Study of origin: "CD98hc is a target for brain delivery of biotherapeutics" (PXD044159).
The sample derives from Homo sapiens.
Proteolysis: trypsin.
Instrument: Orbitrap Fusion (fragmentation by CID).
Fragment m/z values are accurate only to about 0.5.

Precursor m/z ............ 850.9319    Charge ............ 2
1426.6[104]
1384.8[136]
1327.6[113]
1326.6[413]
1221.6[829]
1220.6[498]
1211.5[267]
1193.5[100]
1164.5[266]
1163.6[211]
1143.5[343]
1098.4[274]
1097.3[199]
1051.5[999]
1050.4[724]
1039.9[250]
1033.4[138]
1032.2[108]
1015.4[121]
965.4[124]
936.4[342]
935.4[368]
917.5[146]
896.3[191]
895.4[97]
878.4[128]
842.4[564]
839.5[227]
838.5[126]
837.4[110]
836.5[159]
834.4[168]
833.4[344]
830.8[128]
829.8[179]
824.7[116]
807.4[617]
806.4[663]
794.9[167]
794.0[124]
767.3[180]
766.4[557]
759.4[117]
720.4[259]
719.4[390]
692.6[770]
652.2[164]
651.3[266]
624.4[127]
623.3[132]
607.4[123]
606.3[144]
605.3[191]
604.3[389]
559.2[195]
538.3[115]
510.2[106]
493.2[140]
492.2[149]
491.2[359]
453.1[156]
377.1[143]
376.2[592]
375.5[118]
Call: LGFYGLDESDLDK[TMT6plex]
How sure: secure
Calculated monoisotopic mass: 1699.8508 Da
Explained intensity: 43%
Cleavages seen: 10 of 12
From protein: 2-oxoglutarate dehydrogenase complex component E1 (OGDH, Q02218)
Residues: 172-184
Measured neutral mass: 1699.849 Da
Order not fixed by the main ion series: L1-F3
Identified fragments:
mz,ion
692.6,y10(2+)
1050.4,y7
806.4,y5
376.2,y1
766.4,b7
1220.6,y9
719.4,y4
604.3,y3
935.4,y6
491.2,y2
651.3,b6
1163.6,y8
1097.3,b10
605.3,y3 M+1
767.3,b7 M+1
453.1,a4
492.2,y2 M+1
377.1,y1 M+1
1033.4,y7-NH3
623.3,a6
538.3,b5
510.2,a5
895.4,b8